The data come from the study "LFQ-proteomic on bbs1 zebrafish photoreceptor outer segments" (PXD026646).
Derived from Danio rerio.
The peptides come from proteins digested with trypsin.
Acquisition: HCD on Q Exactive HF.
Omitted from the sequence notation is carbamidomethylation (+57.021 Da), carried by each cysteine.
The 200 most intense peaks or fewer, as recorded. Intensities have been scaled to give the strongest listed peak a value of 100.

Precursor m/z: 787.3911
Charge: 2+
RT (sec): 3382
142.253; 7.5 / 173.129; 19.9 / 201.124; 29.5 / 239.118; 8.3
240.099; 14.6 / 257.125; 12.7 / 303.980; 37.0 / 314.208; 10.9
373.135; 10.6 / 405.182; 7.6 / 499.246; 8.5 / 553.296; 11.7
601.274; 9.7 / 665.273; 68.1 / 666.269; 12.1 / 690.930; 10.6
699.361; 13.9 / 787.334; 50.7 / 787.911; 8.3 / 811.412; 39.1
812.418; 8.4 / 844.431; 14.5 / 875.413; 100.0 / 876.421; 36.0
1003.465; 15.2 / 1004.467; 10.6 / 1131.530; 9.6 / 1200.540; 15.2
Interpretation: TVLEQQPIPMM[Oxidation]DR (confidence 60%) or TVLEQQPIPM[Oxidation]MDR (confidence 35%)
These differ only in where the modification sits.
Explained peaks, assuming the first: 875.413 y7+, 665.273 y5+, 811.412 y7-CH4SO+, 876.421 y7+ iso1, 201.124 b2+, 173.129 a2+, 1003.465 y8+, 699.361 b6+, 257.125 internal-QQ, 553.296 b5-H2O+, 314.208 b3+, 1004.467 y8+ iso1, 601.274 y5-CH4SO+, 1131.530 y9+, 812.418 y7-CH4SO+ iso1